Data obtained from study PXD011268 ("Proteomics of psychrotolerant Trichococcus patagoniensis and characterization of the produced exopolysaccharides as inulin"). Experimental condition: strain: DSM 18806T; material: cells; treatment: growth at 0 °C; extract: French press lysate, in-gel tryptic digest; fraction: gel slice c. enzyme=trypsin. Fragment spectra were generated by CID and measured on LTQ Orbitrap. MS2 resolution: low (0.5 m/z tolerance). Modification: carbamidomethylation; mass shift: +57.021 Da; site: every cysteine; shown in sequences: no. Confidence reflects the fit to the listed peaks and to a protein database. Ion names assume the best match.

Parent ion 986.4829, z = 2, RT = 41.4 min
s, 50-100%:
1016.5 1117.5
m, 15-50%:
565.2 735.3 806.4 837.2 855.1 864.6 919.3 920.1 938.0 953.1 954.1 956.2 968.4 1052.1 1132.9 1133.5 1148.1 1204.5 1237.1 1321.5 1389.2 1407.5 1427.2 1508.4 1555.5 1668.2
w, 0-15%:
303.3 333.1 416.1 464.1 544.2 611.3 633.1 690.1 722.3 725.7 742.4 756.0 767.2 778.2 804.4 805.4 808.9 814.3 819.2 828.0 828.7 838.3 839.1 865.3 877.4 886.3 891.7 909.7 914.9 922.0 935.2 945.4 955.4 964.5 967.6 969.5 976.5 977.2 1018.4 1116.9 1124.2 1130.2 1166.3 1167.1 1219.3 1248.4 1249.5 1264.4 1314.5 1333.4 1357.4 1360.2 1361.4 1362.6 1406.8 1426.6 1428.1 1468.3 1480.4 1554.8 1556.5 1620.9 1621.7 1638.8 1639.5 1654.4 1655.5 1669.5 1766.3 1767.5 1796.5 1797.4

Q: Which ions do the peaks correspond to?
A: y3 +GTR 333.1, y4 +M 464.1, y5 +T 565.2, y7 +GI 735.3, y8 +A 806.4, y9 +L 919.3, y10 +P 1016.5, y11 +T 1117.5, y12 +F 1264.4, y13 +G 1321.5, y14 +M[+15.9949] 1468.3, y15 +S 1555.5, y15^2 778.2, y16^2 +T 828.7, y17^2 +D 886.3, b8 855.1, b9 +T 956.2, b11 +PL 1166.3, b12 +A 1237.1, b14 +GI 1407.5, b15 +T 1508.4, b16 +M 1639.5, y17-H2O^2 877.4, b6-H2O 633.1, b7-H2O 690.1, b8-H2O 837.2, b12-H2O 1219.3, parent-H2O^2 977.2, b8-H2O+i 838.3, y15+i 1556.5

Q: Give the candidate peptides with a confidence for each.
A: SIDTSM[+15.9949]GFTPLAGITMGTR
Conf.: 0.99

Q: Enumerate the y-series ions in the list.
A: y3, y4, y5, y7, y8, y9, y10, y11, y12, y13, y14, y15, y16 and y17.

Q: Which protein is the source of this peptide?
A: Acetate kinase (ackA, A0A2T5IR71), residues 222 to 240.

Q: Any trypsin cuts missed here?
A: It has none.

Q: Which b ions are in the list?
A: b8, b9, b11, b12, b14, b15 and b16.